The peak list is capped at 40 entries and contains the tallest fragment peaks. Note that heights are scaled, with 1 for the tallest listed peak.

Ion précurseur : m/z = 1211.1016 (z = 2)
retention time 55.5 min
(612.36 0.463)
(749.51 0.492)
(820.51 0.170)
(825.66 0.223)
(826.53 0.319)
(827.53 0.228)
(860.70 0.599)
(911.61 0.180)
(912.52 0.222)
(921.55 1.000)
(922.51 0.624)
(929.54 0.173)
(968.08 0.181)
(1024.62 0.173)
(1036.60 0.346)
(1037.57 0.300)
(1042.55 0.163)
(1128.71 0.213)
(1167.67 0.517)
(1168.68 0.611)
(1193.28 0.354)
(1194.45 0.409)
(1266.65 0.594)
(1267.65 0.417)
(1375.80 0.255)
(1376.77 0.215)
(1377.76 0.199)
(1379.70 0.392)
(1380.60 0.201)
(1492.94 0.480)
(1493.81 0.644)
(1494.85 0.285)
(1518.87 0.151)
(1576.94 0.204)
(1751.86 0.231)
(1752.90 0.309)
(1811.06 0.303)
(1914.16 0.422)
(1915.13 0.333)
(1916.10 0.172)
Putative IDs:
1) ATALLEAGSDLLVMDTAHGHQDR, confident
Modifications: none | Calculated monoisotopic mass: 2420.1754 Da | Precursor mass error: +5.5 ppm | Share of listed intensity explained: 50% | Observed mass: 2420.189 Da
Peak labels: 612.36: y5, 749.51: y6, 820.51: y7, 911.61: b10-H2O, 921.55: y8, 922.51: y8 M+1, 929.54: b10, 1024.62: b11-H2O, 1036.60: y9, 1042.55: b11, 1167.67: y10, 1266.65: y11, 1267.65: y11 M+1, 1379.70: y12, 1380.60: y12 M+1, 1492.94: y13, 1751.86: y16, 1752.90: y16 M+1

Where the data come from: The specimen is from Cutibacterium granulosum DSM 20700. Proteins were proteolysed with trypsin. These are CID spectra acquired on Orbitrap Fusion Lumos. Fragments were measured at unit resolution, so match them within 0.5 m/z.